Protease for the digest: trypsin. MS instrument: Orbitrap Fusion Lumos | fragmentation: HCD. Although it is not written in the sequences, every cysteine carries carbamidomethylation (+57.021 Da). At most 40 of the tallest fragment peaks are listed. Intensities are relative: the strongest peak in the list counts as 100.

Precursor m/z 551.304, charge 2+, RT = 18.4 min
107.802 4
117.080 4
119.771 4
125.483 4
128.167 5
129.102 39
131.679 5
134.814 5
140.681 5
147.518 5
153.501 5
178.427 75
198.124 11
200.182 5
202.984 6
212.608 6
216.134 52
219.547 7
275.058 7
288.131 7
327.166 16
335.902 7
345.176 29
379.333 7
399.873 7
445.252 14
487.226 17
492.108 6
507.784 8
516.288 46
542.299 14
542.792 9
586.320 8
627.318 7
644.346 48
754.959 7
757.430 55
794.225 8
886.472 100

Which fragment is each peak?
198.12  b(2)-H2O
216.13  b(2)
327.17  b(3)-H2O
345.18  b(3)
445.25  y(4)
507.78  y(9)++
516.29  y(5)
542.30  parent-H2O++
542.79  parent-NH3++
586.32  b(5)
627.32  y(6)-NH3
644.35  y(6)
757.43  y(7)
886.47  y(8)

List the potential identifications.
SKELQAAQAR
Confidence: near certain, 99%
Other contenders: none in contention

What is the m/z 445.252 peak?
The peak at m/z 445.252 is assigned to y(4), which represents the last 4 residues (AQAR), charge 1+.